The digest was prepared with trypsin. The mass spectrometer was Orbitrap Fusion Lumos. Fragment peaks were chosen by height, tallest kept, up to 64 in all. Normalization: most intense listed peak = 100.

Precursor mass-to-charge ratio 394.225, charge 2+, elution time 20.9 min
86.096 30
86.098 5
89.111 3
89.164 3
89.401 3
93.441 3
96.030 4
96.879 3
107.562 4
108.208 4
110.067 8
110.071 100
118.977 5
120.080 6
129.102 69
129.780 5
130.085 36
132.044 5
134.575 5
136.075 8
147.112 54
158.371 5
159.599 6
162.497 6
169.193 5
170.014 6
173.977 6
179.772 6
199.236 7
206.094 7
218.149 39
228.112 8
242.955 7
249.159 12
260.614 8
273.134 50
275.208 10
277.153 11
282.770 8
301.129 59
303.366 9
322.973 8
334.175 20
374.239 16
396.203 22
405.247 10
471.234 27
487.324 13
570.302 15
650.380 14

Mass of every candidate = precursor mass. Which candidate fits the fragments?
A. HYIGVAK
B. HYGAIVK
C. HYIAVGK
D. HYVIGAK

A: HYIGVAK.

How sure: very strong
Peak labels:
86.096 Imm-L/I
110.071 Imm-H
129.102 y_1-H2O+
130.085 y_1-NH3+
136.075 Imm-Y
147.112 y_1+
218.149 y_2+
249.159 internal-YI-CO
273.134 a_2+
277.153 internal-YI
301.129 b_2+
334.175 internal-YIG
374.239 y_4+
396.203 b_3-H2O+
471.234 b_4+
487.324 y_5+
570.302 b_5+
650.380 y_6+